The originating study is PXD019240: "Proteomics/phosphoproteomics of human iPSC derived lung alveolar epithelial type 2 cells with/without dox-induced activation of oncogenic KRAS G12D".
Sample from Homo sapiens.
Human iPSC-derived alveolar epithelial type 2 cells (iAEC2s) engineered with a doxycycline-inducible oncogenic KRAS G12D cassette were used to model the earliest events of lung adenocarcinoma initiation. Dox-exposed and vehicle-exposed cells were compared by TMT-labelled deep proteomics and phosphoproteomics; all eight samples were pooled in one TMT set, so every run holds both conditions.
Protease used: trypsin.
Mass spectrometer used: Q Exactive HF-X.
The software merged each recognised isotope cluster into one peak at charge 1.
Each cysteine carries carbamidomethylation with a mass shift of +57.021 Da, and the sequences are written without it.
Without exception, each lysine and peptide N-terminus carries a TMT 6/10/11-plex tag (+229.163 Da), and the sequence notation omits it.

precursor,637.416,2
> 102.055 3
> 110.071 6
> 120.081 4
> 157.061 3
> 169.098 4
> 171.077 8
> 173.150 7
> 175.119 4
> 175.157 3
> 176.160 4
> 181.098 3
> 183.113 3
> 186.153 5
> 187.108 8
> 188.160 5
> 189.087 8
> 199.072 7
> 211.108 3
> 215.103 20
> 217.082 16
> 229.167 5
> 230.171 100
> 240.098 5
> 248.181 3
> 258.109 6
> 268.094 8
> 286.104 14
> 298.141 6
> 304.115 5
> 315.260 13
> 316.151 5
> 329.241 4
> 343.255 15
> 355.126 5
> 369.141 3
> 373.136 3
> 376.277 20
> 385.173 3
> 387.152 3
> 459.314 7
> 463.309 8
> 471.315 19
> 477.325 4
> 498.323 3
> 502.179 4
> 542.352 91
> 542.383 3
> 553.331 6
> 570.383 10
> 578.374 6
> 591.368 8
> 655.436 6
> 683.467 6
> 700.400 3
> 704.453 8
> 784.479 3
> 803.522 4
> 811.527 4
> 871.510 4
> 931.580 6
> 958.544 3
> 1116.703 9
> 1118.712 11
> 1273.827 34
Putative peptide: IQVLQSK - firm
Monoisotopic mass: 1272.8171 Da
Explained intensity: 42%
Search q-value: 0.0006
Residues the ladder does not order: none
Ion assignments:
230.171,whole tag
315.260,a1
343.255,b1
376.277,y1
463.309,y2
471.315,b2
542.383,a3
570.383,b3
591.368,y3
683.467,b4
704.453,y4
803.522,y5
811.527,b5
931.580,y6
1273.827,precursor